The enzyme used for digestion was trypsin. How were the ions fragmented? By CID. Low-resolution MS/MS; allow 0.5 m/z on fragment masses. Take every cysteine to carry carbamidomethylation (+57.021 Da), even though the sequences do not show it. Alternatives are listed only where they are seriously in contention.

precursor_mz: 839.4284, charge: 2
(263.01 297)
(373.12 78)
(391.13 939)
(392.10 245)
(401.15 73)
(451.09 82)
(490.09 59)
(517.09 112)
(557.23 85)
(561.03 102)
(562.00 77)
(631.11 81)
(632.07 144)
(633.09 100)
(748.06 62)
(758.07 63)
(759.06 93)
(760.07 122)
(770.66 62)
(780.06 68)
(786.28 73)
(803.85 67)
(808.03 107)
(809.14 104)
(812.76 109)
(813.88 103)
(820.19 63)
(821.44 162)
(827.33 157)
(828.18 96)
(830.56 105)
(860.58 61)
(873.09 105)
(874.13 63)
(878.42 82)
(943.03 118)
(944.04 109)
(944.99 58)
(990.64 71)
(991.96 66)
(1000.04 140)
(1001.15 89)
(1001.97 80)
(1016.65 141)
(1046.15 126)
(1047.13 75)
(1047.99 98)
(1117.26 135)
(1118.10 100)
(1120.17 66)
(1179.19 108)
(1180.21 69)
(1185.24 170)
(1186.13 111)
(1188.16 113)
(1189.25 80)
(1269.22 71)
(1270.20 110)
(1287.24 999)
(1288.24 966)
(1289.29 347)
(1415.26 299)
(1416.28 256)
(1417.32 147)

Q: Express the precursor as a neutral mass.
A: Take the m/z, subtract 1.00728, multiply what remains by 2, and you get 1676.842 Da.

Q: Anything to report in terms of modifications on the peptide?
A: No.

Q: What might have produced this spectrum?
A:
1) GDFQELDQIAAVKPF - high

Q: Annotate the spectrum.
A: 1287.24 -> b12, 1288.24 -> b12 iso1, 391.13 -> y3, 1415.26 -> b13, 263.01 -> y2, 1416.28 -> b13 iso1, 392.10 -> y3 iso1, 632.07 -> y6, 1117.26 -> b10, 1046.15 -> b9, 1188.16 -> b11, 1270.20 -> b12-NH3, 873.09 -> y8, 561.03 -> y5, 1118.10 -> b10 iso1, 1189.25 -> b11 iso1, 1047.13 -> b9 iso1, 1269.22 -> b12-H2O, 874.13 -> y8 iso1, 490.09 -> y4

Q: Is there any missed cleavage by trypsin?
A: It has none.

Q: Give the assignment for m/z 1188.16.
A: The peak at m/z 1188.16 comes from b11, that is, the first 11 residues (GDFQELDQIAA), charge 1+.

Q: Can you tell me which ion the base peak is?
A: The peak at m/z 1287.24 belongs to b12, i.e. the first 12 residues (GDFQELDQIAAV), charge 1+.